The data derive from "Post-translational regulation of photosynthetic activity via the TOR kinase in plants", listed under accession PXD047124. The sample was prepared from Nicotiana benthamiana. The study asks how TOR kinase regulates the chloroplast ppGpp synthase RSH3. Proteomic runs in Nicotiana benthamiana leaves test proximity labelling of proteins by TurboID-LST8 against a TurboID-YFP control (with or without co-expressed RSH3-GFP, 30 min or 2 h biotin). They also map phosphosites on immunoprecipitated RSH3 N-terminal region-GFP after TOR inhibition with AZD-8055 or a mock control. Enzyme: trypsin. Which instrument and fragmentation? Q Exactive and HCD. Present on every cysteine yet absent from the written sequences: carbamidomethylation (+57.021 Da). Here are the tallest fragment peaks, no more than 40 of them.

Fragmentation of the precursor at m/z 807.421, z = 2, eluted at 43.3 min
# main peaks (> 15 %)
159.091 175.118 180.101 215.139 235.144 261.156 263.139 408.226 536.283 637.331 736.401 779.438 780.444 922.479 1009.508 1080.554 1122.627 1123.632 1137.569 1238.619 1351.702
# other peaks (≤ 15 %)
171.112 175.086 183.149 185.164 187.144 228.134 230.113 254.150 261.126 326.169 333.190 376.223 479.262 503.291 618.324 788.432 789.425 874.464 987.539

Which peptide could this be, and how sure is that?
YVLTGASWVTGAFNK [confident]

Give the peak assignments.
235.144: a2; 263.139: b2; 1238.619: y12; 1137.569: y11; 637.331: y6; 1351.702: y13; 1009.508: y9; 736.401: y7; 536.283: y5; 159.091: immonium W; 1080.554: y10; 215.139: int LT; 922.479: y8; 261.156: y2; 408.226: y3; 187.144: int LT-CO; 479.262: y4; 376.223: b3; 230.113: int TGA

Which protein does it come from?
Uncharacterized protein LOC104217549 (LOC104217549, A0A1U7VIF3, Nicotiana sylvestris), residues 206 to 220 (other genes whose proteins hold it: 2).

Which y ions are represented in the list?
y2, y3, y4, y5, y6, y7, y8, y9, y10, y11, y12 and y13.